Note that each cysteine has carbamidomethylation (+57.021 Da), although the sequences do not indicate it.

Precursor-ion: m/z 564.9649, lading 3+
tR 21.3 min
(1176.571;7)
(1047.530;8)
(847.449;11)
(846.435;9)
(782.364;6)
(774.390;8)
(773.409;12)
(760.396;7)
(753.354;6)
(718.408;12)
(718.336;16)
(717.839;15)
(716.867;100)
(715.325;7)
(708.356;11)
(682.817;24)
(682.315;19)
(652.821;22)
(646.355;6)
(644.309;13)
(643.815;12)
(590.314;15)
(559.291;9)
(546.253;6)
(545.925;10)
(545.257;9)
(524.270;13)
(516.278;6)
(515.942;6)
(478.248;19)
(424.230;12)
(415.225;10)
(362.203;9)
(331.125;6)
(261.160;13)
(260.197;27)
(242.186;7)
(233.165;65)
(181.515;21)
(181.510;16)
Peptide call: FIKQEAEEKSNEIK (secure, 99%)
Mods: none | Calculated mass: 1691.8730 Da | Share of listed intensity explained: 69% | Bonds covered: 9 of 13 | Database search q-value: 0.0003 | Source protein: Uncharacterized protein (CHLRE_17g734500v5, A8IW47) | Location: 16-29 | Taxon: Chlamydomonas reinhardtii | Observed mass: 1691.873 Da
Assignments:
(1176.571;7) [y10]
(1047.530;8) [y9]
(847.449;11) [y7]
(846.435;9) [b7]
(782.364;6) [?]
(774.390;8) [?]
(773.409;12) [y13(2+)]
(760.396;7) [?]
(753.354;6) [?]
(718.408;12) [y6]
(718.336;16) [?]
(717.839;15) [?]
(716.867;100) [y12(2+)]
(715.325;7) [?]
(708.356;11) [?]
(682.817;24) [?]
(682.315;19) [?]
(652.821;22) [b11(2+)]
(646.355;6) [b5]
(644.309;13) [b11-17(2+)]
(643.815;12) [b11-18(2+)]
(590.314;15) [y5]
(559.291;9) [precursor-17(3+)]
(546.253;6) [?]
(545.925;10) [?]
(545.257;9) [?]
(524.270;13) [y9(2+)]
(516.278;6) [y13(3+) 13C]
(515.942;6) [y13(3+)]
(478.248;19) [y12(3+)]
(424.230;12) [y7(2+)]
(415.225;10) [y7-18(2+)]
(362.203;9) [?]
(331.125;6) [int. SNE]
(261.160;13) [b2]
(260.197;27) [y2]
(242.186;7) [y2-18]
(233.165;65) [a2]
(181.515;21) [?]
(181.510;16) [?]

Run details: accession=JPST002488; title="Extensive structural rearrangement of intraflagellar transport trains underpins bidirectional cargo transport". The material is from Chlamydomonas reinhardtii. Recorded for this sample: strain: CC-4422 (dhc1b-3, mt+); genotype: dhc1b-3 temperature-sensitive dynein-2 heavy chain mutant; material: cilia; treatment: 34 °C for 10 hours, in situ DSSO cross-linking; medium: Tris-acetate-phosphate (TAP); extract: DSSO cross-linked peptides, size exclusion chromatography fraction; fraction: SEC B12. The enzyme used for digestion was trypsin. Acquired on Orbitrap Eclipse.